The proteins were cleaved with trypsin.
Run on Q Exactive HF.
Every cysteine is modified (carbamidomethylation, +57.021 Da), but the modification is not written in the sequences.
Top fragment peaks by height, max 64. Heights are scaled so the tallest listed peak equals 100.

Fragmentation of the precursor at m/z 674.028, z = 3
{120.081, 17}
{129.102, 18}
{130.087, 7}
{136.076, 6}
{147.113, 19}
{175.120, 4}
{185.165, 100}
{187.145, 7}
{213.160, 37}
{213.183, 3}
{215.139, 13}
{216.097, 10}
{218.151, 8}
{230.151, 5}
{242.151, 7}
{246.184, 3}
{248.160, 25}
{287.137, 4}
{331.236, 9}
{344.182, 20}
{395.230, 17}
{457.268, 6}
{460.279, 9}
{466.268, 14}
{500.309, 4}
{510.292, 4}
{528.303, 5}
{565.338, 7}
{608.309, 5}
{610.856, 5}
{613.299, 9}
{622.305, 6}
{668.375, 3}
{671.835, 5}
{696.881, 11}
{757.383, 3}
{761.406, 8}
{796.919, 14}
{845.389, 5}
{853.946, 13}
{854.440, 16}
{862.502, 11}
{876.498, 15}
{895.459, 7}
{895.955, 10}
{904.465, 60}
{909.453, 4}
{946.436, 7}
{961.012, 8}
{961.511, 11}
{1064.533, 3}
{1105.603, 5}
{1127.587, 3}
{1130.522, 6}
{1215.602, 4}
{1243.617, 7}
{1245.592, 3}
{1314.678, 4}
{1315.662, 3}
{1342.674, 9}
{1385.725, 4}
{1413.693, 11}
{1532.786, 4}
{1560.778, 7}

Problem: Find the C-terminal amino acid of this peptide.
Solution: Lysine [K].

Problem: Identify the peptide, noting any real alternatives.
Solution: VITNAEGDRTTPSIVAFTK [99%]

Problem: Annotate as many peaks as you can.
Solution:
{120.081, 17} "imm. F"
{129.102, 18} "y1-H2O"
{130.087, 7} "y1-NH3"
{136.076, 6} "?"
{147.113, 19} "y1"
{175.120, 4} "?"
{185.165, 100} "a2"
{187.145, 7} "internal IT-CO"
{213.160, 37} "b2"
{213.183, 3} "?"
{215.139, 13} "internal IT"
{216.097, 10} "internal TN"
{218.151, 8} "?"
{230.151, 5} "y2-H2O"
{242.151, 7} "?"
{246.184, 3} "?"
{248.160, 25} "y2"
{287.137, 4} "internal TNA"
{331.236, 9} "?"
{344.182, 20} "?"
{395.230, 17} "y3"
{457.268, 6} "?"
{460.279, 9} "?"
{466.268, 14} "y4"
{500.309, 4} "?"
{510.292, 4} "?"
{528.303, 5} "?"
{565.338, 7} "y5"
{608.309, 5} "?"
{610.856, 5} "y11^2"
{613.299, 9} "?"
{622.305, 6} "?"
{668.375, 3} "y12^2"
{671.835, 5} "b13^2"
{696.881, 11} "y13^2"
{757.383, 3} "?"
{761.406, 8} "y14^2"
{796.919, 14} "y15^2"
{845.389, 5} "?"
{853.946, 13} "y16^2"
{854.440, 16} "y16^2 isotope"
{862.502, 11} "y8"
{876.498, 15} "?"
{895.459, 7} "y17-H2O^2"
{895.955, 10} "y17-NH3^2"
{904.465, 60} "y17^2"
{909.453, 4} "?"
{946.436, 7} "?"
{961.012, 8} "y18^2"
{961.511, 11} "y18^2 isotope"
{1064.533, 3} "?"
{1105.603, 5} "?"
{1127.587, 3} "?"
{1130.522, 6} "?"
{1215.602, 4} "?"
{1243.617, 7} "?"
{1245.592, 3} "?"
{1314.678, 4} "a13"
{1315.662, 3} "?"
{1342.674, 9} "b13"
{1385.725, 4} "?"
{1413.693, 11} "?"
{1532.786, 4} "?"
{1560.778, 7} "?"

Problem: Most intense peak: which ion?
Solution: The annotation at m/z 185.165 is a2, which stands for the first 2 residues (VI), charge 1+, minus CO.

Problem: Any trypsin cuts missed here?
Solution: 1 found, after R9.